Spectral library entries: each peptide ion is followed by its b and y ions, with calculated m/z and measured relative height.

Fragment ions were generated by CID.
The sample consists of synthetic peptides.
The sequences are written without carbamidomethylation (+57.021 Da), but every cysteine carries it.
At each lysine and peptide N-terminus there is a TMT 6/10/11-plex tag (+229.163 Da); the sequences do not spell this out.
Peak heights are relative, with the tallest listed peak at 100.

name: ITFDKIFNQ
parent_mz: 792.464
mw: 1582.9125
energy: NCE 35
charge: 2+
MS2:
343.254 8.0 (b1); 444.302 3.0 (b2); 521.272 2.0 (y4); 532.331 11.0 (b5^2); 588.873 15.0 (b6^2); 591.370 3.0 (b3); 662.407 30.0 (b7^2); 706.397 31.0 (b4); 719.429 100.0 (b8^2); 878.530 27.0 (y5)
993.557 3.0 (y6); 1063.655 2.0 (b5); 1140.625 4.0 (y7); 1176.739 3.0 (b6); 1241.673 12.0 (y8); 1323.808 2.0 (b7)
$$$$

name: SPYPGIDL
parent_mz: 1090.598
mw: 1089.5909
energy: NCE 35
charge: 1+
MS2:
317.202 3.0 (b1); 514.287 39.0 (y5); 577.318 50.0 (b3); 674.371 1.0 (b4); 677.350 3.0 (y6); 731.393 11.0 (b5); 774.403 29.0 (y7); 844.477 34.0 (b6); 959.504 100.0 (b7)
$$$$

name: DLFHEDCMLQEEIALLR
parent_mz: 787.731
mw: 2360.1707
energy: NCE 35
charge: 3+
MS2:
288.203 7.0 (y2); 345.197 8.0 (b1); 357.729 3.0 (y6^2); 371.708 10.0 (b4^2); 401.287 10.0 (y3); 422.250 1.0 (y7^2); 436.229 18.0 (b5^2); 458.281 8.0 (b2); 472.324 25.0 (y4); 486.280 4.0 (y8^2)
493.743 45.0 (b6^2); 542.822 4.0 (y9^2); 573.758 100.0 (b7^2); 585.408 25.0 (y5); 605.350 27.0 (b3); 608.342 3.0 (y10^2); 639.278 86.0 (b8^2); 688.357 11.0 (y11^2); 695.820 75.0 (b9^2); 714.451 43.0 (y6)
742.409 30.0 (b4); 745.871 13.0 (y12^2); 759.850 93.0 (b10^2); 810.392 5.0 (y13^2); 824.371 36.0 (b11^2); 843.493 59.0 (y7); 871.451 9.0 (b5); 878.921 7.0 (y14^2); 888.892 61.0 (b12^2); 945.434 32.0 (b13^2)
952.456 4.0 (y15^2); 971.552 68.0 (y8); 980.953 18.0 (b14^2); 986.478 10.0 (b6); 1008.998 6.0 (y16^2); 1037.495 17.0 (b15^2); 1084.636 41.0 (y9); 1094.037 4.0 (b16^2); 1146.509 4.0 (b7); 1215.677 14.0 (y10)
1277.549 3.0 (b8); 1375.707 8.0 (y11); 1390.633 6.0 (b9); 1490.734 6.0 (y12); 1619.777 1.0 (y13)
$$$$

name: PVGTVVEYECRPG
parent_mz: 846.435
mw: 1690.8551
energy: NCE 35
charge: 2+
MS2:
329.193 2.0 (y3); 426.291 16.0 (b2); 483.313 9.0 (b3); 489.224 44.0 (y4); 505.224 4.0 (y8^2); 584.361 21.0 (b4); 618.266 5.0 (y5); 683.429 35.0 (b5); 760.392 100.0 (b11^2); 781.330 49.0 (y6)
782.497 58.0 (b6); 808.919 13.0 (b12^2); 910.372 17.0 (y7); 911.540 61.0 (b7); 1009.441 30.0 (y8); 1074.603 19.0 (b8); 1108.509 17.0 (y9); 1203.646 46.0 (b9); 1209.557 12.0 (y10); 1266.578 39.0 (y11)
1363.677 7.0 (b10); 1365.647 11.0 (y12); 1519.778 4.0 (b11)
$$$$

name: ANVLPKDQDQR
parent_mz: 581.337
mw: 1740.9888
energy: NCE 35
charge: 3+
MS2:
175.119 2.0 (y1); 303.178 26.0 (y2); 514.319 3.0 (b3); 541.360 3.0 (b6^2); 546.263 15.0 (y4); 558.304 3.0 (y7^2); 598.874 17.0 (b7^2); 627.403 3.0 (b4); 662.903 2.0 (b8^2); 720.417 100.0 (b9^2)
721.402 17.0 (y10^2); 784.446 16.0 (b10^2)
$$$$

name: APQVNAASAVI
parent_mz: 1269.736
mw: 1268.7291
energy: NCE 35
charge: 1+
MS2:
526.319 8.0 (b3); 625.387 12.0 (b4); 739.430 27.0 (b5); 810.467 32.0 (b6); 881.504 40.0 (b7); 968.536 37.0 (b8); 969.536 14.0 (y10); 1039.573 67.0 (b9); 1138.642 100.0 (b10)
$$$$

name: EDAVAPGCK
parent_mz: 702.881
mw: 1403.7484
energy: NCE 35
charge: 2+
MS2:
345.694 2.0 (y4^2); 359.213 12.0 (b1); 376.276 20.0 (y1); 430.747 2.0 (y6^2); 474.240 70.0 (b2); 523.779 2.0 (y8^2); 536.306 7.0 (y2); 545.277 39.0 (b3); 593.328 8.0 (y3); 644.345 75.0 (b4)
690.381 100.0 (y4); 715.382 54.0 (b5); 761.418 57.0 (y5); 812.435 2.0 (b6); 860.486 12.0 (y6); 869.457 2.0 (b7); 931.523 45.0 (y7); 1029.487 7.0 (b8); 1046.550 11.0 (y8)
$$$$

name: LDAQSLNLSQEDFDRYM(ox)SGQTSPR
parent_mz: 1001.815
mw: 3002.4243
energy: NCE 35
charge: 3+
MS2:
458.281 100.0 (b2); 599.785 100.0 (y10^2); 657.377 25.0 (b4); 730.833 100.0 (y12^2); 732.363 50.0 (y7); 744.409 25.0 (b5); 857.493 25.0 (b6); 971.536 50.0 (b7); 1084.620 25.0 (b8); 1273.582 100.0 (y22^2)
1299.711 75.0 (b10); 1331.096 25.0 (y23^2); 1543.780 75.0 (b12); 1805.875 50.0 (b14)
$$$$

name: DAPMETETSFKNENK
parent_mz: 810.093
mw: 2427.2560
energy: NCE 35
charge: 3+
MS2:
345.197 38.0 (b1); 376.276 14.0 (y1); 416.234 23.0 (b2); 490.319 18.0 (y2); 513.287 3.0 (b3); 545.835 6.0 (y5^2); 619.361 21.0 (y3); 644.328 8.0 (b4); 662.885 14.0 (y7^2); 713.409 30.0 (y8^2)
733.404 23.0 (y4); 773.370 27.0 (b5); 777.930 36.0 (y9^2); 828.454 27.0 (y10^2); 848.437 22.0 (b11^2); 874.418 6.0 (b6); 892.975 11.0 (y11^2); 905.458 15.0 (b12^2); 958.495 5.0 (y12^2); 969.980 32.0 (b13^2)
1003.460 18.0 (b7); 1007.022 100.0 (y13^2); 1027.001 13.0 (b14^2); 1042.540 75.0 (y14^2); 1090.662 12.0 (y5); 1104.508 5.0 (b8); 1191.540 3.0 (b9); 1237.730 5.0 (y6); 1324.763 5.0 (y7); 1338.609 2.0 (b10)
1425.810 2.0 (y8); 1554.853 1.0 (y9); 1655.901 2.0 (y10); 1784.943 1.0 (y11)
$$$$